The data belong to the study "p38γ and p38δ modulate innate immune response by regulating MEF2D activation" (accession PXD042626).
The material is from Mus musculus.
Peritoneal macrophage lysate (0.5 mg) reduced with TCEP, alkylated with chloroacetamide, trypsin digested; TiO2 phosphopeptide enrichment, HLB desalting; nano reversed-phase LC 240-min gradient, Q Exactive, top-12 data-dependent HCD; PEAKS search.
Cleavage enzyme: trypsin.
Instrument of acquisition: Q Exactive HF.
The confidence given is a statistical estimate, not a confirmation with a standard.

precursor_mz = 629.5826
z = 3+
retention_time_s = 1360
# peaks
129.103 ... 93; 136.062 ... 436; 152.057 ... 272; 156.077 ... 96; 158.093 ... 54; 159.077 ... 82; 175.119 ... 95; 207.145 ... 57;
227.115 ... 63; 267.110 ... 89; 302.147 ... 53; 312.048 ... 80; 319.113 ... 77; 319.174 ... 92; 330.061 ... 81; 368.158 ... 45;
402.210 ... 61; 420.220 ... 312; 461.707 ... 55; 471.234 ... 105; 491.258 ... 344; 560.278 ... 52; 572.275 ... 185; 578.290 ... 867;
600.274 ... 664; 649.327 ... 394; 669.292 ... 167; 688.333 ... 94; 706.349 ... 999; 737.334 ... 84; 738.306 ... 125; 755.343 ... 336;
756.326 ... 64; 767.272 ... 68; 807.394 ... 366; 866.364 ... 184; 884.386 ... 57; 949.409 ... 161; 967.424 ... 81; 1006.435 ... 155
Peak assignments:
y1: 175.12
y3: 319.17
y4: 420.22
y5: 491.26
y6: 578.29
y7: 649.33
y8: 706.35
y9: 807.39
b4: 402.21
y1-NH3: 158.09
y3-NH3: 302.15
y6-H2O: 560.28
y8-H2O: 688.33
b2-NH3: 227.12
b5-H3PO4: 471.23
b6-H3PO4: 600.27
b7-H3PO4: 767.27
int. TG: 159.08
First choice: SRTGS[Phospho]ES[Phospho]SQTGASATSGR (low) or SRTGS[Phospho]ESS[Phospho]QTGASATSGR (very low) or SRT[Phospho]GSES[Phospho]SQTGASATSGR (very low) or S[Phospho]RTGSES[Phospho]SQTGASATSGR (very low)
The doubt is over which residue is modified.
Protein match: Eukaryotic translation initiation factor 4B (Eif4b, Q8BGD9)
Protein positions: 418-435
Neutral mass: 1885.726 Da